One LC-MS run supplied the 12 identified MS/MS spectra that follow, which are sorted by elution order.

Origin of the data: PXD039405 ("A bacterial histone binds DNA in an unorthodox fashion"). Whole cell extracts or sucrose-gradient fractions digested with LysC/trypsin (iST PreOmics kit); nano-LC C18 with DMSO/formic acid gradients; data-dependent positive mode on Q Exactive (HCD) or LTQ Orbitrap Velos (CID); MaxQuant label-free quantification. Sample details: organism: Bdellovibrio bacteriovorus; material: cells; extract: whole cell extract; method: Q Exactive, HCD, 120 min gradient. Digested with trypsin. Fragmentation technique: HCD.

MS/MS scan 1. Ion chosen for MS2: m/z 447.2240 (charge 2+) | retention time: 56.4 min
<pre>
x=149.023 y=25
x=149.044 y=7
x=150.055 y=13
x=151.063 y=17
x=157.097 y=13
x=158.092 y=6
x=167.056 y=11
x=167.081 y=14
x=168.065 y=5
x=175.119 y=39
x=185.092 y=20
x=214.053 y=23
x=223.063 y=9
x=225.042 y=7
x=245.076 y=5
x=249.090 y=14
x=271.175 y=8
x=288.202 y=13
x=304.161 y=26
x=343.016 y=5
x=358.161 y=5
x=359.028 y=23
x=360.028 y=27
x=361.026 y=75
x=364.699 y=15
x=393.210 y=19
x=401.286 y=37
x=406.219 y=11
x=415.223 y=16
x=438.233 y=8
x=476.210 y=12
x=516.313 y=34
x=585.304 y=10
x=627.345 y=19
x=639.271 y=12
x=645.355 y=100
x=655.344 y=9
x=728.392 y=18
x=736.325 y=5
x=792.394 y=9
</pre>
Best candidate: TM(+15.99)EDILR (99%)
Ion assignments:
<pre>
x=149.023 y=25 "?"
x=149.044 y=7 "?"
x=150.055 y=13 "?"
x=151.063 y=17 "?"
x=157.097 y=13 "?"
x=158.092 y=6 "y1-17"
x=167.056 y=11 "?"
x=167.081 y=14 "?"
x=168.065 y=5 "?"
x=175.119 y=39 "y1"
x=185.092 y=20 "b2-64"
x=214.053 y=23 "?"
x=223.063 y=9 "?"
x=225.042 y=7 "?"
x=245.076 y=5 "?"
x=249.090 y=14 "b2"
x=271.175 y=8 "y2-17"
x=288.202 y=13 "y2"
x=304.161 y=26 "?"
x=343.016 y=5 "?"
x=358.161 y=5 "int(EDI)"
x=359.028 y=23 "?"
x=360.028 y=27 "?"
x=361.026 y=75 "?"
x=364.699 y=15 "?"
x=393.210 y=19 "?"
x=401.286 y=37 "y3"
x=406.219 y=11 "?"
x=415.223 y=16 "precursor-64^2+"
x=438.233 y=8 "?"
x=476.210 y=12 "?"
x=516.313 y=34 "y4"
x=585.304 y=10 "?"
x=627.345 y=19 "y5-18"
x=639.271 y=12 "?"
x=645.355 y=100 "y5"
x=655.344 y=9 "?"
x=728.392 y=18 "y6-64"
x=736.325 y=5 "?"
x=792.394 y=9 "y6"
</pre>

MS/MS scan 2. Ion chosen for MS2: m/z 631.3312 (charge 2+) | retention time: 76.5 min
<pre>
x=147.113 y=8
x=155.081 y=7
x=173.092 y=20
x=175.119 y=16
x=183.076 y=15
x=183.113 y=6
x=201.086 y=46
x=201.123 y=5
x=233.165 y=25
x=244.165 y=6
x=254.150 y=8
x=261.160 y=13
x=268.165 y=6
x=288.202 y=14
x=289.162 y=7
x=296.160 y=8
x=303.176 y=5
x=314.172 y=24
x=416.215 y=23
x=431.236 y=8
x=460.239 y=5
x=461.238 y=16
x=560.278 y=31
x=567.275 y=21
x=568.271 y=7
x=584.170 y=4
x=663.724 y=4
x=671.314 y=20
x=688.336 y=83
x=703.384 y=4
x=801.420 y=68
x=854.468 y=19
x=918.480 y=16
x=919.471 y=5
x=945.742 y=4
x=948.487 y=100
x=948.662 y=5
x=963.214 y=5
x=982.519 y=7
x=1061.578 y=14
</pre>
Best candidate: EAIFIQEQQR (99%)
Ion assignments:
<pre>
x=147.113 y=8 "?"
x=155.081 y=7 "?"
x=173.092 y=20 "a2"
x=175.119 y=16 "y1"
x=183.076 y=15 "b2-18"
x=183.113 y=6 "?"
x=201.086 y=46 "b2"
x=201.123 y=5 "?"
x=233.165 y=25 "int(IF-28)"
x=244.165 y=6 "?"
x=254.150 y=8 "?"
x=261.160 y=13 "int(IF)"
x=268.165 y=6 "?"
x=288.202 y=14 "?"
x=289.162 y=7 "?"
x=296.160 y=8 "b3-18"
x=303.176 y=5 "y2"
x=314.172 y=24 "b3"
x=416.215 y=23 "?"
x=431.236 y=8 "y3"
x=460.239 y=5 "?"
x=461.238 y=16 "b4"
x=560.278 y=31 "y4"
x=567.275 y=21 "?"
x=568.271 y=7 "?"
x=584.170 y=4 "?"
x=663.724 y=4 "?"
x=671.314 y=20 "y5-17"
x=688.336 y=83 "y5"
x=703.384 y=4 "?"
x=801.420 y=68 "y6"
x=854.468 y=19 "?"
x=918.480 y=16 "?"
x=919.471 y=5 "?"
x=945.742 y=4 "?"
x=948.487 y=100 "y7"
x=948.662 y=5 "?"
x=963.214 y=5 "?"
x=982.519 y=7 "?"
x=1061.578 y=14 "y8"
</pre>

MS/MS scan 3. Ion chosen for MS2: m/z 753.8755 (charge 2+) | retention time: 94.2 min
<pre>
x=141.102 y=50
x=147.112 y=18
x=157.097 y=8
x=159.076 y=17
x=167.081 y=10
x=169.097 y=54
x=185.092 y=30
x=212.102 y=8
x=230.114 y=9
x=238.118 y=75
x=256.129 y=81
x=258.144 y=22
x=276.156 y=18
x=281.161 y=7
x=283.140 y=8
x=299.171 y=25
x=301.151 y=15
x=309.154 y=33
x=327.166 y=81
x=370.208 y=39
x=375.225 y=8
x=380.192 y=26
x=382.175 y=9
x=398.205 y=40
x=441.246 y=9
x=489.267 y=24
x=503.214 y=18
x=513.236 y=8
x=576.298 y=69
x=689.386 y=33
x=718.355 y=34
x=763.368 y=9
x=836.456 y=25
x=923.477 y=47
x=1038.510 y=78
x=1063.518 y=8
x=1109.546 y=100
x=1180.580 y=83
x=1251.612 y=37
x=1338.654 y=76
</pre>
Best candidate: APSAAADSFISNVEK (99%)
Ion assignments:
<pre>
x=141.102 y=50 "a2"
x=147.112 y=18 "y1"
x=157.097 y=8 "int(PS-28)"
x=159.076 y=17 "int(SA)"
x=167.081 y=10 "int(PS-18)"
x=169.097 y=54 "b2"
x=185.092 y=30 "int(PS)"
x=212.102 y=8 "int(SAA-18)"
x=230.114 y=9 "int(SAA)"
x=238.118 y=75 "b3-18"
x=256.129 y=81 "b3"
x=258.144 y=22 "y2-18"
x=276.156 y=18 "y2"
x=281.161 y=7 "?"
x=283.140 y=8 "int(SNV-18)"
x=299.171 y=25 "a4"
x=301.151 y=15 "int(SNV)"
x=309.154 y=33 "b4-18"
x=327.166 y=81 "b4"
x=370.208 y=39 "a5"
x=375.225 y=8 "y3"
x=380.192 y=26 "b5-18"
x=382.175 y=9 "?"
x=398.205 y=40 "b5"
x=441.246 y=9 "?"
x=489.267 y=24 "y4"
x=503.214 y=18 "?"
x=513.236 y=8 "?"
x=576.298 y=69 "y5"
x=689.386 y=33 "y6"
x=718.355 y=34 "y14^2+"
x=763.368 y=9 "?"
x=836.456 y=25 "y7"
x=923.477 y=47 "y8"
x=1038.510 y=78 "y9"
x=1063.518 y=8 "?"
x=1109.546 y=100 "y10"
x=1180.580 y=83 "y11"
x=1251.612 y=37 "y12"
x=1338.654 y=76 "y13"
</pre>

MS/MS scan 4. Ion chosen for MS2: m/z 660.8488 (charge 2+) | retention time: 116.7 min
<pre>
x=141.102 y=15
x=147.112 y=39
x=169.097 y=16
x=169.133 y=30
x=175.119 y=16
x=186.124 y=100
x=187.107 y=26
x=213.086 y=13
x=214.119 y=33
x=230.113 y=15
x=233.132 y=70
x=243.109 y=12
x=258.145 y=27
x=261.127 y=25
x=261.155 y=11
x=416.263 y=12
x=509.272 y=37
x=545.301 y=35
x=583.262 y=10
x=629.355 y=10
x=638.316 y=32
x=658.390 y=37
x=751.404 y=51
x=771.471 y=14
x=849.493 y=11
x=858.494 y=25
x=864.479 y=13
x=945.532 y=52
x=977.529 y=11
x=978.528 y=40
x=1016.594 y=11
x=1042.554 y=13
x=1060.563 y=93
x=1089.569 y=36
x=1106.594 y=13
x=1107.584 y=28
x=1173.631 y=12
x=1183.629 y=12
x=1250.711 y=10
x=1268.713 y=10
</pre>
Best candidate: M(+15.99)LDSSLLEQLR (90%)
Ion assignments:
<pre>
x=141.102 y=15 "?"
x=147.112 y=39 "?"
x=169.097 y=16 "?"
x=169.133 y=30 "?"
x=175.119 y=16 "y1"
x=186.124 y=100 "?"
x=187.107 y=26 "?"
x=213.086 y=13 "?"
x=214.119 y=33 "?"
x=230.113 y=15 "?"
x=233.132 y=70 "a2"
x=243.109 y=12 "?"
x=258.145 y=27 "?"
x=261.127 y=25 "b2"
x=261.155 y=11 "?"
x=416.263 y=12 "y3"
x=509.272 y=37 "?"
x=545.301 y=35 "y4"
x=583.262 y=10 "?"
x=629.355 y=10 "?"
x=638.316 y=32 "?"
x=658.390 y=37 "y5"
x=751.404 y=51 "?"
x=771.471 y=14 "y6"
x=849.493 y=11 "?"
x=858.494 y=25 "y7"
x=864.479 y=13 "?"
x=945.532 y=52 "y8"
x=977.529 y=11 "?"
x=978.528 y=40 "?"
x=1016.594 y=11 "?"
x=1042.554 y=13 "y9-18"
x=1060.563 y=93 "y9"
x=1089.569 y=36 "?"
x=1106.594 y=13 "?"
x=1107.584 y=28 "?"
x=1173.631 y=12 "y10"
x=1183.629 y=12 "?"
x=1250.711 y=10 "?"
x=1268.713 y=10 "?"
</pre>

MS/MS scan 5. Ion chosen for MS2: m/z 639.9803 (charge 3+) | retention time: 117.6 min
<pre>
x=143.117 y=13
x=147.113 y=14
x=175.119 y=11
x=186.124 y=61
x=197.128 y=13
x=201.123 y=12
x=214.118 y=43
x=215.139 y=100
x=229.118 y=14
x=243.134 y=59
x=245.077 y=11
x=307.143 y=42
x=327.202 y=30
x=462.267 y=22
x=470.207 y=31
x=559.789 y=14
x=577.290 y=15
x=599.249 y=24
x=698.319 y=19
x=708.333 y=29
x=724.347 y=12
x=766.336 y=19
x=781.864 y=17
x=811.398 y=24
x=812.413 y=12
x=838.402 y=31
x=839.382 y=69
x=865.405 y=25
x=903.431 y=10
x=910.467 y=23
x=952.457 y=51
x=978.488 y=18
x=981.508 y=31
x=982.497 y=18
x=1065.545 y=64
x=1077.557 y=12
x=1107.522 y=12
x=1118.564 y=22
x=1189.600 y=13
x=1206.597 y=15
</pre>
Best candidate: LELDEEAHAVLVEYC(+57.02)K (99%)
Ion assignments:
<pre>
x=143.117 y=13 "?"
x=147.113 y=14 "y1"
x=175.119 y=11 "?"
x=186.124 y=61 "?"
x=197.128 y=13 "?"
x=201.123 y=12 "int(LD-28)"
x=214.118 y=43 "?"
x=215.139 y=100 "a2"
x=229.118 y=14 "int(LD)"
x=243.134 y=59 "b2"
x=245.077 y=11 "int(DE)"
x=307.143 y=42 "y2"
x=327.202 y=30 "?"
x=462.267 y=22 "?"
x=470.207 y=31 "y3"
x=559.789 y=14 "y9^2+"
x=577.290 y=15 "?"
x=599.249 y=24 "y4"
x=698.319 y=19 "y5"
x=708.333 y=29 "?"
x=724.347 y=12 "y12^2+"
x=766.336 y=19 "?"
x=781.864 y=17 "y13^2+"
x=811.398 y=24 "y6"
x=812.413 y=12 "?"
x=838.402 y=31 "y14^2+"
x=839.382 y=69 "?"
x=865.405 y=25 "?"
x=903.431 y=10 "?"
x=910.467 y=23 "y7"
x=952.457 y=51 "?"
x=978.488 y=18 "?"
x=981.508 y=31 "y8"
x=982.497 y=18 "?"
x=1065.545 y=64 "?"
x=1077.557 y=12 "?"
x=1107.522 y=12 "b10"
x=1118.564 y=22 "y9"
x=1189.600 y=13 "y10"
x=1206.597 y=15 "?"
</pre>

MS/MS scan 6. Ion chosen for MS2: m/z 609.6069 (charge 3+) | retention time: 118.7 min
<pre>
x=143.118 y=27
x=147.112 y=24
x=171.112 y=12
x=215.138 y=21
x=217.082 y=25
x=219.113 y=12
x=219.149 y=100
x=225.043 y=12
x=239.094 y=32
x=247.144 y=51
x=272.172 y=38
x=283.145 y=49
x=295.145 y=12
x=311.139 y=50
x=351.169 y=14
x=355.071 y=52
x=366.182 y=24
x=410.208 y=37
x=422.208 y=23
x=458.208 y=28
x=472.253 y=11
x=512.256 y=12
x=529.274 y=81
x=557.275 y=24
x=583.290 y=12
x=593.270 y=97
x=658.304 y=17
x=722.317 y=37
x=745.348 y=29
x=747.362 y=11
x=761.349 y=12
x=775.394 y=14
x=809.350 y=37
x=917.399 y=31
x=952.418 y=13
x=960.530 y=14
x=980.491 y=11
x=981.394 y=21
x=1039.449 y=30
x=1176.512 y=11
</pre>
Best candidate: FVYFFAAGDSEGNAGM(+15.99)K (99%)
Ion assignments:
<pre>
x=143.118 y=27 "?"
x=147.112 y=24 "y1"
x=171.112 y=12 "?"
x=215.138 y=21 "?"
x=217.082 y=25 "int(SE)"
x=219.113 y=12 "int(FA)"
x=219.149 y=100 "a2"
x=225.043 y=12 "?"
x=239.094 y=32 "?"
x=247.144 y=51 "b2"
x=272.172 y=38 "?"
x=283.145 y=49 "int(YF-28)"
x=295.145 y=12 "int(FF)"
x=311.139 y=50 "int(YF)"
x=351.169 y=14 "y3"
x=355.071 y=52 "?"
x=366.182 y=24 "int(FFA)"
x=410.208 y=37 "b3"
x=422.208 y=23 "y4"
x=458.208 y=28 "int(YFF)"
x=472.253 y=11 "y5-64"
x=512.256 y=12 "?"
x=529.274 y=81 "y6-64"
x=557.275 y=24 "b4"
x=583.290 y=12 "?"
x=593.270 y=97 "y6"
x=658.304 y=17 "?"
x=722.317 y=37 "y7"
x=745.348 y=29 "y8-64"
x=747.362 y=11 "?"
x=761.349 y=12 "?"
x=775.394 y=14 "?"
x=809.350 y=37 "y8"
x=917.399 y=31 "y10-64"
x=952.418 y=13 "?"
x=960.530 y=14 "?"
x=980.491 y=11 "?"
x=981.394 y=21 "y10"
x=1039.449 y=30 "?"
x=1176.512 y=11 "?"
</pre>

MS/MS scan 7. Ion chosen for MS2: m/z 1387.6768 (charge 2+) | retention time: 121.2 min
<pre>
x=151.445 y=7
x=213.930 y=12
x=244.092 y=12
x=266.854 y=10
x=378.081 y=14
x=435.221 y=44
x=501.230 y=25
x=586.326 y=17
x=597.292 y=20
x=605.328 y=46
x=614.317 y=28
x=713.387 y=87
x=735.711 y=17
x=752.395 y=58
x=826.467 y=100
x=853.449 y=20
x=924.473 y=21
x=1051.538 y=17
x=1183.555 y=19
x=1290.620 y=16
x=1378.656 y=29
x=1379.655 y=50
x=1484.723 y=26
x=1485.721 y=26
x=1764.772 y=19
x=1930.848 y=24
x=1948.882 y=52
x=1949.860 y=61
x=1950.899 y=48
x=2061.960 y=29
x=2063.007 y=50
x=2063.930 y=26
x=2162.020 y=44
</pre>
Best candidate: KENEIVIGEYDSLTGSDATFGLSSNK (90%)
Ion assignments:
<pre>
x=151.445 y=7 "?"
x=213.930 y=12 "?"
x=244.092 y=12 "int(EN)"
x=266.854 y=10 "?"
x=378.081 y=14 "?"
x=435.221 y=44 "y4"
x=501.230 y=25 "b4"
x=586.326 y=17 "?"
x=597.292 y=20 "b5-17"
x=605.328 y=46 "y6"
x=614.317 y=28 "b5"
x=713.387 y=87 "b6"
x=735.711 y=17 "?"
x=752.395 y=58 "y7"
x=826.467 y=100 "b7"
x=853.449 y=20 "y8"
x=924.473 y=21 "y9"
x=1051.538 y=17 "?"
x=1183.555 y=19 "y12"
x=1290.620 y=16 "b11"
x=1378.656 y=29 "precursor-18^2+"
x=1379.655 y=50 "?"
x=1484.723 y=26 "y15"
x=1485.721 y=26 "y15 iso1"
x=1764.772 y=19 "?"
x=1930.848 y=24 "y19-18"
x=1948.882 y=52 "y19"
x=1949.860 y=61 "?"
x=1950.899 y=48 "?"
x=2061.960 y=29 "y20"
x=2063.007 y=50 "?"
x=2063.930 y=26 "?"
x=2162.020 y=44 "?"
</pre>

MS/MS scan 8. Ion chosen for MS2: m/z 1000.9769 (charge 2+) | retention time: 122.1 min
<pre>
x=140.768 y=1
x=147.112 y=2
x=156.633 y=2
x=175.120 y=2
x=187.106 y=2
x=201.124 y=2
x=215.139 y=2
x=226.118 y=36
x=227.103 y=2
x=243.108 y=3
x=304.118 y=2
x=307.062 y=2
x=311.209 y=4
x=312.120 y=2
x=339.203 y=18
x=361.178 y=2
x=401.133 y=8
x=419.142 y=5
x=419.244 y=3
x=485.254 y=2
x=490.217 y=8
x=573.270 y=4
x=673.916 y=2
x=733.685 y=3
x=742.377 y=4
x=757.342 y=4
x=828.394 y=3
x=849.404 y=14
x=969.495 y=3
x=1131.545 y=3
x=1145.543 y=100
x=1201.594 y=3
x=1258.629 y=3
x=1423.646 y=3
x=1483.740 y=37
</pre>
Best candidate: ESSDVPQIPQAPSMDMIR (90%)
Ion assignments:
<pre>
x=140.768 y=1 "?"
x=147.112 y=2 "?"
x=156.633 y=2 "?"
x=175.120 y=2 "y1"
x=187.106 y=2 "?"
x=201.124 y=2 "?"
x=215.139 y=2 "?"
x=226.118 y=36 "int(PQ)"
x=227.103 y=2 "?"
x=243.108 y=3 "?"
x=304.118 y=2 "b3"
x=307.062 y=2 "?"
x=311.209 y=4 "?"
x=312.120 y=2 "?"
x=339.203 y=18 "int(PQI)"
x=361.178 y=2 "?"
x=401.133 y=8 "b4-18"
x=419.142 y=5 "b4"
x=419.244 y=3 "y3"
x=485.254 y=2 "?"
x=490.217 y=8 "?"
x=573.270 y=4 "y10^2+"
x=673.916 y=2 "?"
x=733.685 y=3 "?"
x=742.377 y=4 "y13^2+"
x=757.342 y=4 "?"
x=828.394 y=3 "?"
x=849.404 y=14 "y7"
x=969.495 y=3 "?"
x=1131.545 y=3 "?"
x=1145.543 y=100 "y10"
x=1201.594 y=3 "?"
x=1258.629 y=3 "y11"
x=1423.646 y=3 "?"
x=1483.740 y=37 "y13"
</pre>

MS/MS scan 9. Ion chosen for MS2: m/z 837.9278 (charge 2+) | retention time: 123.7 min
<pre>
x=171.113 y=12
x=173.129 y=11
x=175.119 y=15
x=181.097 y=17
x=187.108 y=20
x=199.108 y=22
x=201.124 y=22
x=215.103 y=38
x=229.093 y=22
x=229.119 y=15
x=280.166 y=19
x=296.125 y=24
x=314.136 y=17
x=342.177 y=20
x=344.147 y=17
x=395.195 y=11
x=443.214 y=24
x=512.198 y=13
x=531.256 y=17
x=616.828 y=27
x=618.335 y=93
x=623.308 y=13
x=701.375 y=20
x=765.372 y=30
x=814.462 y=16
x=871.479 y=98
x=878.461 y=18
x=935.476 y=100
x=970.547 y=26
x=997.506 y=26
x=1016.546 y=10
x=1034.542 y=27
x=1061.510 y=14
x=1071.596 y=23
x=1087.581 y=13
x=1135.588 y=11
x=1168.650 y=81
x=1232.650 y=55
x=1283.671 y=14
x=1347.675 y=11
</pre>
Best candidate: VDIDPTVGLM(+15.99)PFQAR (99%)
Ion assignments:
<pre>
x=171.113 y=12 "int(GL)"
x=173.129 y=11 "int(TV-28)"
x=175.119 y=15 "y1"
x=181.097 y=17 "int(PT-18)"
x=187.108 y=20 "a2"
x=199.108 y=22 "int(PT)"
x=201.124 y=22 "int(TV)"
x=215.103 y=38 "b2"
x=229.093 y=22 "?"
x=229.119 y=15 "int(DI)"
x=280.166 y=19 "?"
x=296.125 y=24 "int(DPT-18)"
x=314.136 y=17 "int(DPT)"
x=342.177 y=20 "?"
x=344.147 y=17 "int(DID)"
x=395.195 y=11 "?"
x=443.214 y=24 "b4"
x=512.198 y=13 "?"
x=531.256 y=17 "?"
x=616.828 y=27 "y11^2+"
x=618.335 y=93 "y5"
x=623.308 y=13 "b6-18"
x=701.375 y=20 "y6-64"
x=765.372 y=30 "y6"
x=814.462 y=16 "y7-64"
x=871.479 y=98 "y8-64"
x=878.461 y=18 "y7"
x=935.476 y=100 "y8"
x=970.547 y=26 "y9-64"
x=997.506 y=26 "?"
x=1016.546 y=10 "?"
x=1034.542 y=27 "y9"
x=1061.510 y=14 "?"
x=1071.596 y=23 "y10-64"
x=1087.581 y=13 "?"
x=1135.588 y=11 "y10"
x=1168.650 y=81 "y11-64"
x=1232.650 y=55 "y11"
x=1283.671 y=14 "y12-64"
x=1347.675 y=11 "y12"
</pre>

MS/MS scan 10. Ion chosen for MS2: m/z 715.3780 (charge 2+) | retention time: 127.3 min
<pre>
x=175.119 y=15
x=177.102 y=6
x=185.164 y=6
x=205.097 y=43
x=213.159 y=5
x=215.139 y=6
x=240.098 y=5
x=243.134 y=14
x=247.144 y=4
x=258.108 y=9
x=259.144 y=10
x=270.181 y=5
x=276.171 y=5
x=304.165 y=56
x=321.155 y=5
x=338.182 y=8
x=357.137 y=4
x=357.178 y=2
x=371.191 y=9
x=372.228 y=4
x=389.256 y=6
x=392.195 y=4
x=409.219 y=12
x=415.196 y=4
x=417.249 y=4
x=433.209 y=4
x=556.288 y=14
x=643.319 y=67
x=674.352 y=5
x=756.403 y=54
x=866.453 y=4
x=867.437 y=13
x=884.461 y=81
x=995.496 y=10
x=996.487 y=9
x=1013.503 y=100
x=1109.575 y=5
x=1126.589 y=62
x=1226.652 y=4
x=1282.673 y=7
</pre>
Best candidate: FGVLEQISFAYR (99%)
Ion assignments:
<pre>
x=175.119 y=15 "y1"
x=177.102 y=6 "a2"
x=185.164 y=6 "int(VL-28)"
x=205.097 y=43 "b2"
x=213.159 y=5 "int(VL)"
x=215.139 y=6 "int(LE-28)"
x=240.098 y=5 "int(EQ-18)"
x=243.134 y=14 "int(LE)"
x=247.144 y=4 "?"
x=258.108 y=9 "int(EQ)"
x=259.144 y=10 "?"
x=270.181 y=5 "int(GVL)"
x=276.171 y=5 "a3"
x=304.165 y=56 "b3"
x=321.155 y=5 "y2-17"
x=338.182 y=8 "y2"
x=357.137 y=4 "?"
x=357.178 y=2 "?"
x=371.191 y=9 "int(LEQ)"
x=372.228 y=4 "?"
x=389.256 y=6 "a4"
x=392.195 y=4 "y3-17"
x=409.219 y=12 "y3"
x=415.196 y=4 "?"
x=417.249 y=4 "b4"
x=433.209 y=4 "?"
x=556.288 y=14 "y4"
x=643.319 y=67 "y5"
x=674.352 y=5 "b6"
x=756.403 y=54 "y6"
x=866.453 y=4 "y7-18"
x=867.437 y=13 "y7-17"
x=884.461 y=81 "y7"
x=995.496 y=10 "y8-18"
x=996.487 y=9 "?"
x=1013.503 y=100 "y8"
x=1109.575 y=5 "?"
x=1126.589 y=62 "y9"
x=1226.652 y=4 "?"
x=1282.673 y=7 "y11"
</pre>

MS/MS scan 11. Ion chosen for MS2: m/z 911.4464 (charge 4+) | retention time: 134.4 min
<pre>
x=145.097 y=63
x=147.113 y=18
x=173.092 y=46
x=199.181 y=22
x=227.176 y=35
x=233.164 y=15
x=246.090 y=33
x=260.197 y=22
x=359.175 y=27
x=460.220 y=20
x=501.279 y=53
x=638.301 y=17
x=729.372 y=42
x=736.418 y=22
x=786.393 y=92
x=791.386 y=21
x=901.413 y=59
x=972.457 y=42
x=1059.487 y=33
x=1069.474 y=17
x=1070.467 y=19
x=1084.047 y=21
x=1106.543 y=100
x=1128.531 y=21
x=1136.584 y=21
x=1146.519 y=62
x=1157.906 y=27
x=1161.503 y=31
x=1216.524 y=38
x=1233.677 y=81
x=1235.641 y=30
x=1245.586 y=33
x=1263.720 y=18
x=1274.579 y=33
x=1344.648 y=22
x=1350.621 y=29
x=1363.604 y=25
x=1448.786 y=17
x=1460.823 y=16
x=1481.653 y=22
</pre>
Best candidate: TAAEGLEHMEFFIDDELM(+15.99)VSKPGETIFLSEIK (90%)
Ion assignments:
<pre>
x=145.097 y=63 "a2"
x=147.113 y=18 "y1"
x=173.092 y=46 "b2"
x=199.181 y=22 "?"
x=227.176 y=35 "?"
x=233.164 y=15 "?"
x=246.090 y=33 "?"
x=260.197 y=22 "y2"
x=359.175 y=27 "?"
x=460.220 y=20 "?"
x=501.279 y=53 "?"
x=638.301 y=17 "?"
x=729.372 y=42 "?"
x=736.418 y=22 "y6"
x=786.393 y=92 "?"
x=791.386 y=21 "?"
x=901.413 y=59 "?"
x=972.457 y=42 "?"
x=1059.487 y=33 "?"
x=1069.474 y=17 "b10"
x=1070.467 y=19 "?"
x=1084.047 y=21 "y19^2+"
x=1106.543 y=100 "?"
x=1128.531 y=21 "b30^3+"
x=1136.584 y=21 "?"
x=1146.519 y=62 "?"
x=1157.906 y=27 "?"
x=1161.503 y=31 "?"
x=1216.524 y=38 "b11"
x=1233.677 y=81 "y11"
x=1235.641 y=30 "?"
x=1245.586 y=33 "?"
x=1263.720 y=18 "?"
x=1274.579 y=33 "?"
x=1344.648 y=22 "?"
x=1350.621 y=29 "?"
x=1363.604 y=25 "b12"
x=1448.786 y=17 "y13"
x=1460.823 y=16 "?"
x=1481.653 y=22 "?"
</pre>

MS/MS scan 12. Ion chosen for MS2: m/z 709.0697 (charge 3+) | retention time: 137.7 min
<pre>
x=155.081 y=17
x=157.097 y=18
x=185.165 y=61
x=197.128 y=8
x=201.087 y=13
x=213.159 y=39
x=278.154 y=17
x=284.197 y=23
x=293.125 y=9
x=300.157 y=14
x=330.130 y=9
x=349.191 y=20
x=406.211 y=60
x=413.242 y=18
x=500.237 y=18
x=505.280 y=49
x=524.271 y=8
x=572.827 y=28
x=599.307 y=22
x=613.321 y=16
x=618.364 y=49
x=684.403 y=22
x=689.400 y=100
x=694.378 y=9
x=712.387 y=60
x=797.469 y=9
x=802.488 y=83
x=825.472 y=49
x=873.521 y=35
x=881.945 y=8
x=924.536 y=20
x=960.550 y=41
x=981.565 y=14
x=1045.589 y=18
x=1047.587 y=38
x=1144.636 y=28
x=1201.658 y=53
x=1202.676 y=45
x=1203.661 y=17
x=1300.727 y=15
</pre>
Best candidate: LVAEEGLLVGPSSALALVGAMK (99%)
Ion assignments:
<pre>
x=155.081 y=17 "int(GP)"
x=157.097 y=18 "int(VG)"
x=185.165 y=61 "a2"
x=197.128 y=8 "?"
x=201.087 y=13 "int(AE)"
x=213.159 y=39 "b2"
x=278.154 y=17 "y2"
x=284.197 y=23 "b3"
x=293.125 y=9 "?"
x=300.157 y=14 "int(VAE)"
x=330.130 y=9 "int(AEE)"
x=349.191 y=20 "y3"
x=406.211 y=60 "y4"
x=413.242 y=18 "b4"
x=500.237 y=18 "?"
x=505.280 y=49 "y5"
x=524.271 y=8 "b5-18"
x=572.827 y=28 "y12^2+"
x=599.307 y=22 "b6"
x=613.321 y=16 "?"
x=618.364 y=49 "y6"
x=684.403 y=22 "?"
x=689.400 y=100 "y7"
x=694.378 y=9 "b7-18"
x=712.387 y=60 "b7"
x=797.469 y=9 "?"
x=802.488 y=83 "y8"
x=825.472 y=49 "b8"
x=873.521 y=35 "y9"
x=881.945 y=8 "?"
x=924.536 y=20 "b9"
x=960.550 y=41 "y10"
x=981.565 y=14 "b10"
x=1045.589 y=18 "?"
x=1047.587 y=38 "y11"
x=1144.636 y=28 "y12"
x=1201.658 y=53 "y13"
x=1202.676 y=45 "?"
x=1203.661 y=17 "?"
x=1300.727 y=15 "y14"
</pre>